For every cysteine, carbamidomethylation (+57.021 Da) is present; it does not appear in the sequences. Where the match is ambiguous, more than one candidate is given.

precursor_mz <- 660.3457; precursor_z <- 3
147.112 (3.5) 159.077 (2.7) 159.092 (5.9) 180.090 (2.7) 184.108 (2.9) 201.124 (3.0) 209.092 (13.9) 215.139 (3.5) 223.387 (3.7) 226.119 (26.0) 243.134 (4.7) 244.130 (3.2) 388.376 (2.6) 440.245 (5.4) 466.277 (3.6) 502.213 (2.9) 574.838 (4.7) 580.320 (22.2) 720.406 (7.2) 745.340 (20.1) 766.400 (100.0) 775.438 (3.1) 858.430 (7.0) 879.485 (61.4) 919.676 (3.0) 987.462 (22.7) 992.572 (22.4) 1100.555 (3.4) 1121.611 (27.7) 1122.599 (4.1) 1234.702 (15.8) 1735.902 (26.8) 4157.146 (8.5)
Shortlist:
#1 DKDADSLLEIIWNRYK, 0.99
Molecular formula: C89H139N23O28
Calculated monoisotopic mass: 1978.0160 Da
Error: -0.4 ppm
Share of listed intensity explained: 86%
Bond coverage: 9 of 15
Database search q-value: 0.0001
From protein: Methionine aminopeptidase (map, A0A060HI78)
Location: 218-233
Taxon: Nitrososphaera viennensis
Neutral mass: 1978.015 Da
Order taken from the database: D1-K2, D3-L7, R14-Y15
Fragment assignments: y5 at 766.400; y6 at 879.485; y8 at 1121.611; y14 at 1735.902; b2-18 at 226.119; b9 at 987.462; y7 at 992.572; y4 at 580.320; b7 at 745.340; y9 at 1234.702; b8 at 858.430; W immonium at 159.092; y6^2+ at 440.245; internal LE at 243.134; y3 at 466.277; internal LE-28 at 215.139; y1 at 147.112; b10 at 1100.555; b2 at 244.130; internal SL at 201.124

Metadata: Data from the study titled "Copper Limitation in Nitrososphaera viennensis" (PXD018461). The biological source of the sample is Nitrososphaera viennensis EN76. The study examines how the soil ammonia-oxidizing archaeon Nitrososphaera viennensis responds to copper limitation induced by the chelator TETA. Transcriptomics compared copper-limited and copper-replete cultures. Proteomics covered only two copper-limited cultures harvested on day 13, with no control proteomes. Experimental condition: strain: EN76; material: cells; treatment: copper limitation (TETA chelator); time: 13 days; extract: TRIzol protein extract. Proteins were digested with trypsin. The instrument in this experiment was Q Exactive Plus. Where isotope peaks gave a fragment's charge, it was converted to its singly charged m/z.